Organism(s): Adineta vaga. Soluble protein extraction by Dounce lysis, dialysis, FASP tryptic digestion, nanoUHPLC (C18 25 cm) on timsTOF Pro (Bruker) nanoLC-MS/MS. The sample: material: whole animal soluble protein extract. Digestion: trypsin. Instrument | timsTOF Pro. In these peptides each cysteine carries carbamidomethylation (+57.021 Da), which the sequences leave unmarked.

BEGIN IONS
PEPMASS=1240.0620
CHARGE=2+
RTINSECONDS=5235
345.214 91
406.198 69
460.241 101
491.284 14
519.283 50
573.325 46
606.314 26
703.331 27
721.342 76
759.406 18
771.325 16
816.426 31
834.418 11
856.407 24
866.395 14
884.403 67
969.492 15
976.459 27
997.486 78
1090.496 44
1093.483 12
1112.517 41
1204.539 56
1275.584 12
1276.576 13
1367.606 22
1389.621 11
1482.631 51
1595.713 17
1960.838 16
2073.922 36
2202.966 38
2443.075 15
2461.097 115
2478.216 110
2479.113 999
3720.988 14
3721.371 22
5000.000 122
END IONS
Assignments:
345.214	y3
406.198	b3
460.241	y4
491.284	a4
519.283	b4
573.325	y5
606.314	b5
703.331	b6-18
721.342	b6
759.406	y6
816.426	y7
856.407	a7
866.395	b7-18
884.403	b7
969.492	a8
976.459	y8
997.486	b8
1090.496	y9
1093.483	y18-17^2
1389.621	b11
1482.631	y12
1595.713	y13
1960.838	y16
2073.922	y17
2202.966	y18
2479.113	prec
Candidate: LYEISDYLNYDNCGWIDPTK, high
PTMs: only the fixed ones
Molecular formula: C112H159N25O37S
Calculated monoisotopic mass: 2478.1049 Da
Precursor error: +1.8 ppm
Cleavages seen: 14 of 19
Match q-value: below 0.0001
Protein match: Transcriptional initiation protein Tat (EDS130_LOCUS44574, A0A815V7I5)
Position in protein: 62-81
Stretches of unproven order: L1-Y2, N9-D11, P18-K20